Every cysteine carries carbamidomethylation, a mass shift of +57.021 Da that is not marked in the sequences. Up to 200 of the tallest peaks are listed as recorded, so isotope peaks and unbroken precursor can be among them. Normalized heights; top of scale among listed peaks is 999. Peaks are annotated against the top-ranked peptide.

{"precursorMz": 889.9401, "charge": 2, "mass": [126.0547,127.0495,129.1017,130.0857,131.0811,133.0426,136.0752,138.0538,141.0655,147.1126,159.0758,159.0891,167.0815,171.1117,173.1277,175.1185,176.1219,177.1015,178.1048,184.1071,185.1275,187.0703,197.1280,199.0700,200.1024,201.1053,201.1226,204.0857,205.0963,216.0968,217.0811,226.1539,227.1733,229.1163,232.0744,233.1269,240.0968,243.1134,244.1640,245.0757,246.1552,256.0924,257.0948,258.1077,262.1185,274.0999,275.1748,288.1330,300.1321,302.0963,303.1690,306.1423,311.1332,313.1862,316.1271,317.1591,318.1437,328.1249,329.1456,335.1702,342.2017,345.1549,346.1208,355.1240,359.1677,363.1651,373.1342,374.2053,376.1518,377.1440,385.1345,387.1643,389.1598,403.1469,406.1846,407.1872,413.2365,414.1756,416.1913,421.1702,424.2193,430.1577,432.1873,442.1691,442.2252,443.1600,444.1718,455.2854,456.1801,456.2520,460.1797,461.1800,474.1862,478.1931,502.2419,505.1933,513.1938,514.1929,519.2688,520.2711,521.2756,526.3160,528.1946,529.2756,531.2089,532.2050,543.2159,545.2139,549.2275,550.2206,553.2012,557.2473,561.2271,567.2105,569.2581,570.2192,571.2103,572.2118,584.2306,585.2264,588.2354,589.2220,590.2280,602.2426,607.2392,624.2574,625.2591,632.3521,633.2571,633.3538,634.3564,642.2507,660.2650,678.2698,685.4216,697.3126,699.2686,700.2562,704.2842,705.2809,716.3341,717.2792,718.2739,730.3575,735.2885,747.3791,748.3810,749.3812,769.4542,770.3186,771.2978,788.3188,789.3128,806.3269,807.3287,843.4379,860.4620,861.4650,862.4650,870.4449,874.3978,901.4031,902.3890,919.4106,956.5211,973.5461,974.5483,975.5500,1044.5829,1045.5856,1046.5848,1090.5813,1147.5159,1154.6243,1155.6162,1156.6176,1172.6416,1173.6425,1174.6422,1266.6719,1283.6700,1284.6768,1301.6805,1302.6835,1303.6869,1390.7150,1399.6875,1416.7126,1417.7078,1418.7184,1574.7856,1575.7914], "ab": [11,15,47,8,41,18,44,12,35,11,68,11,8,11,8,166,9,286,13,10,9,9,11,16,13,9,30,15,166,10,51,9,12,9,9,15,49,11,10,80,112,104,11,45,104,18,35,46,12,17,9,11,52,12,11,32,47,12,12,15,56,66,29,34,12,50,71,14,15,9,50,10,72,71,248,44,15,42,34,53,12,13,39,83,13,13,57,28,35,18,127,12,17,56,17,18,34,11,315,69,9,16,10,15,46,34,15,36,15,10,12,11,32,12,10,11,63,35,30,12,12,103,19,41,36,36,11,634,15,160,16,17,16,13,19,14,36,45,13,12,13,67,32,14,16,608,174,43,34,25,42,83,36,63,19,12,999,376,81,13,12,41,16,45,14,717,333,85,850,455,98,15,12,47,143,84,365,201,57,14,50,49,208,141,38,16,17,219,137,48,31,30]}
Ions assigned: 175.12 [y1], 246.16 [y2], 406.18 [y3], 519.27 [y4], 632.35 [y5], 747.38 [y6], 860.46 [y7], 973.55 [y8], 1044.58 [y9], 1172.64 [y10], 1301.68 [y11], 1416.71 [y12], 1574.79 [y14], 205.10 [b2], 262.12 [b3], 363.17 [b4], 478.19 [b5], 607.24 [b6], 735.29 [b7], 806.33 [b8], 919.41 [b9], 1147.52 [b11], 389.16 [y3-17], 502.24 [y4-17], 730.36 [y6-17], 843.44 [y7-17], 956.52 [y8-17], 1154.62 [y10-18], 1155.62 [y10-17], 1283.67 [y11-18], 1399.69 [y12-17], 345.15 [b4-18], 460.18 [b5-18], 589.22 [b6-18], 717.28 [b7-18], 788.32 [b8-18], 901.40 [b9-18], 902.39 [b9-17], 177.10 [a2], 335.17 [a4], 131.08 [int. GT-28], 141.07 [int. GT-18], 159.08 [int. GT], 185.13 [int. AI], 199.07 [int. TD-18], 200.10 [int. QA], 201.12 [int. ID-28], 217.08 [int. TD], 227.17 [int. II], 229.12 [int. ID], 232.07 [int. CA], 240.10 [int. EQ-18], 245.08 [int. DE], 256.09 [int. GTD-18], 258.11 [int. EQ], 274.10 [int. GTD], 288.13 [int. FGT-18], 306.14 [int. FGT], 311.13 [int. EQA-18], 313.19 [int. QAI], 329.15 [int. EQA], 342.20 [int. IID], 346.12 [int. TDE], 355.12 [int. DEQ-18], 373.13 [int. DEQ], 403.15 [int. GTDE], 413.24 [int. AIID], 421.17 [int. FGTD], 442.23 [int. EQAI], 444.17 [int. DEQA], 455.29 [int. IIDI], 133.04 [imm(C(cam))], 176.12 [y1 M+1], 178.10 [a2 M+1], 257.09 [int. GTD-18 M+1], 407.19 [y3 M+1], 461.18 [b5-18 M+1], 520.27 [y4 M+1], 521.28 [y4 M+2], 590.23 [b6-18 M+1], 633.35 [y5 M+1], 634.36 [y5 M+2], 748.38 [y6 M+1], 749.38 [y6 M+2], 807.33 [b8 M+1], 861.47 [y7 M+1], 862.47 [y7 M+2], 974.55 [y8 M+1], 975.55 [y8 M+2], 1045.59 [y9 M+1], 1046.58 [y9 M+2], 1156.62 [y10-17 M+1], 1173.64 [y10 M+1], 1174.64 [y10 M+2], 1284.68 [y11-18 M+1], 1302.68 [y11 M+1], 1303.69 [y11 M+2], 1417.71 [y12 M+1], 1418.72 [y12 M+2], 1575.79 [y14 M+1]
Hits: {"GFGTDEQAIIDILCAR": 0.99}
PTMs: only the fixed ones
Error: -0.7 ppm
Matched intensity: 85%
Bond coverage: 14 of 15
Measured neutral mass: 1777.866 Da
Order not fixed by the main ion series: G1-F2

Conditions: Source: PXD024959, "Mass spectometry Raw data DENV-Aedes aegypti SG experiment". The study covers Aedes aegypti and Dengue virus. Digestion of the proteins employed trypsin.